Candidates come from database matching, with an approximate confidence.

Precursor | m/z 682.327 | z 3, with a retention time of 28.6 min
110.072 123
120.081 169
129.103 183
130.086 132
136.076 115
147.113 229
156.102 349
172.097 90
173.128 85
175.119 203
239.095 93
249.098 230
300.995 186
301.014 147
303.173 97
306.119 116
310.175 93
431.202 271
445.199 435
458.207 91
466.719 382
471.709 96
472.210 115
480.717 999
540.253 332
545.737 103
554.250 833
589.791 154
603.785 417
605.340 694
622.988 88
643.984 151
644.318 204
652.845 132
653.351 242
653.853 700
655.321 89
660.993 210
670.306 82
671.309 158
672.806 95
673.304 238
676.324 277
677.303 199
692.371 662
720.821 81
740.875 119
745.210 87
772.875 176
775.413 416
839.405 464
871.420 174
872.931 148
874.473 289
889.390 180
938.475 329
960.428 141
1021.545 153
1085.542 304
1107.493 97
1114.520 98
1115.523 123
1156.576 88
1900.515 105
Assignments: y(1) +R at 175.12, y(5) at 605.34, y(5)(2+) at 303.17, y(6) +S at 692.37, y(7) +M[Oxidation] at 839.41, y(8) +V at 938.48, y(9) +F at 1085.54, y(10) +A at 1156.58, y(13)(2+) +HNH at 772.88, y(14)(2+) +K[Lactyl] at 872.93, y(16)(3+) +GQ at 643.98, b(7) at 889.39, b(7)(2+) at 445.20, b(8) +A at 960.43, b(8)(2+) at 480.72, b(9) +F at 1107.49, b(9)(2+) at 554.25, b(10)(2+) +V at 603.79, b(11)(2+) +M[Oxidation] at 677.30, b(12)(2+) +S at 720.82, y(7)-CH4SO at 775.41, y(8)-CH4SO at 874.47, y(9)-CH4SO at 1021.55, y(13)-CH4SO(2+) at 740.88, b(8)-H2O(2+) at 471.71, b(9)-NH3(2+) at 545.74, precursor-CH4SO(3+) at 660.99, precursor-H2O(3+) at 676.32, imm. H at 110.07, imm. F at 120.08, imm. Y at 136.08, b(8)-H2O(2+)+i at 472.21, y(16)(3+)+i at 644.32
First choice: DGQK[Lactyl]HNHAFVM[Oxidation]SPVAYR
Probability correct: 90%
Elemental formula: C89H133N27O27S; Theoretical neutral mass: 2043.9585 Da; Share of listed intensity explained: 62%; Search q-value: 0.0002; Protein: Uricase (LOC113216932, A0A9C6X6A6); Position in protein: 158-174; Precursor neutral mass: 2043.959 Da; Order not fixed by the main ion series: G2-Q3, H5-H7, P13-Y16

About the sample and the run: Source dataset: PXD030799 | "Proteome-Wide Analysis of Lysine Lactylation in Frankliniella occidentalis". Organism: Frankliniella sp. BIOUG14947-G11. Whole thrips ground in liquid nitrogen, urea lysis, TCA precipitation, trypsin digestion, anti-L-lactyllysine antibody immunoaffinity enrichment; nanoLC reversed-phase C18, 60 min gradient, Orbitrap data-dependent MS/MS (HCD). Recorded for this sample: material: whole insect; extract: anti-lactyllysine immunoaffinity enrichment. Peptides were produced with trypsin as the protease. For these measurements the instrument was Q Exactive HF and fragmentation was done by HCD.